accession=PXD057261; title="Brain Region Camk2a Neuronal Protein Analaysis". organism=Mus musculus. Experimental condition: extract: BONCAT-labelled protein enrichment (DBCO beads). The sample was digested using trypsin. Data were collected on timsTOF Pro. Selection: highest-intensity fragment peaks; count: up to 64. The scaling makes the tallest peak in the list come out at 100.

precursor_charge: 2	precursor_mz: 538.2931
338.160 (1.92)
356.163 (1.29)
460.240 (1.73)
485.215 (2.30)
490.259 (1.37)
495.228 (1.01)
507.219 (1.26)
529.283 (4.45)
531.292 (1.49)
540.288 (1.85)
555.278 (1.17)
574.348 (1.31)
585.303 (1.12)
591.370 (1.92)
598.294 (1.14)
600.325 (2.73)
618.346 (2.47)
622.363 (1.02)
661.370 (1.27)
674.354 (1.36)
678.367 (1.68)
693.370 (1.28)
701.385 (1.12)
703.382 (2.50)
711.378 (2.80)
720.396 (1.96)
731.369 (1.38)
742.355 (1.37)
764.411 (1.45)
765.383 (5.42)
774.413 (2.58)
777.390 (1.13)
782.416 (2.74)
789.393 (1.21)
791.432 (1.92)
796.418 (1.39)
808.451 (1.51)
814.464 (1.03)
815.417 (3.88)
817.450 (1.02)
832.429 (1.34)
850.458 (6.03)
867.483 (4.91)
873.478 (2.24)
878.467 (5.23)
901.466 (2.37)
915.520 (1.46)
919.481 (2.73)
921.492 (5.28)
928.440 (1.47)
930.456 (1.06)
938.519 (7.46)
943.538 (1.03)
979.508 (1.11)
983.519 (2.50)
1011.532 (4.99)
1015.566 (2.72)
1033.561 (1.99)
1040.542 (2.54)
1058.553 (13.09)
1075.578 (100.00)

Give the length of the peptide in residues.
Residue count: 8.

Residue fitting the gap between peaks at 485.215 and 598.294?
They sit 113.079 apart, and that matches leucine or isoleucine (L/I) (residue mass 113.084).

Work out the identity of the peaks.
{"y4": 591.370, "y6": 867.483, "y7": 938.519, "b4": 485.215, "b5": 598.294, "b7": 901.466, "y4-NH3": 574.348, "y5-NH3": 703.382, "y6-NH3": 850.458, "y7-NH3": 921.492, "b3-H2O": 338.160, "prec-H2O^2": 529.283, "prec": 1075.578}

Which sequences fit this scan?
HAFEIFRR, 0.99